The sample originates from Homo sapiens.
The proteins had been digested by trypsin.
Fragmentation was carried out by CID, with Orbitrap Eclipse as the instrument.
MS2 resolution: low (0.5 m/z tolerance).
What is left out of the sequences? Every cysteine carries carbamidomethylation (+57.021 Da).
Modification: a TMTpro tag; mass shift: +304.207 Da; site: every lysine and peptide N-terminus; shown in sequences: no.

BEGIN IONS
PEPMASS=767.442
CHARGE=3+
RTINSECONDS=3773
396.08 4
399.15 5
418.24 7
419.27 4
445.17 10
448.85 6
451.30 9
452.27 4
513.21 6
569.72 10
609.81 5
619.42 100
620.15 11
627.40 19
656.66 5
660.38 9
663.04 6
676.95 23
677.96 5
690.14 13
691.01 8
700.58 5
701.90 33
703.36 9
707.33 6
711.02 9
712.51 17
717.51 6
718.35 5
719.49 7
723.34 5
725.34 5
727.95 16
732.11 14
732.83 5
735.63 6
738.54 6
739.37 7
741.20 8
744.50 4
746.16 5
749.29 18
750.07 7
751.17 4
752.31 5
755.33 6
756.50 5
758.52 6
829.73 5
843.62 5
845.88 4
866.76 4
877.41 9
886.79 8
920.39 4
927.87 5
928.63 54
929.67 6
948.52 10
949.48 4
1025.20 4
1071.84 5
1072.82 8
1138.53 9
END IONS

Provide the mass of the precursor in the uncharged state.
The calculation (m/z − 1.00728) × 3 returns 2299.304 Da.

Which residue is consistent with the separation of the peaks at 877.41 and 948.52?
Measured gap 71.11 versus residue mass 71.04: a match to alanine (A).

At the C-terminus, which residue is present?
Threonine (T).

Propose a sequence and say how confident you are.
QQVHVELDVAKPDLT (99%)

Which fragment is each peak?
y4 (445.17); b7(2+) (569.72); b11(3+) (619.42); b8(2+) (627.40); b3 (660.38); b9(2+) (676.95); b13(3+) (690.14); y10(2+) or b10-H2O(2+) (703.36); b10(2+) (712.51); b14(3+) (727.95); y5 (877.41); b11(2+) (928.63); y6 (948.52); y6 iso1 (949.48); b7 (1138.53)

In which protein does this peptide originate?
Glial fibrillary acidic protein (GFAP, P14136), residues 218 to 232.

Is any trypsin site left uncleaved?
Count: 0.

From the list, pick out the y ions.
y4, y5 and y6.

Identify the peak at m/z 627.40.
At m/z 627.40: b8(2+), corresponding to the first 8 residues (QQVHVELD), charge 2+.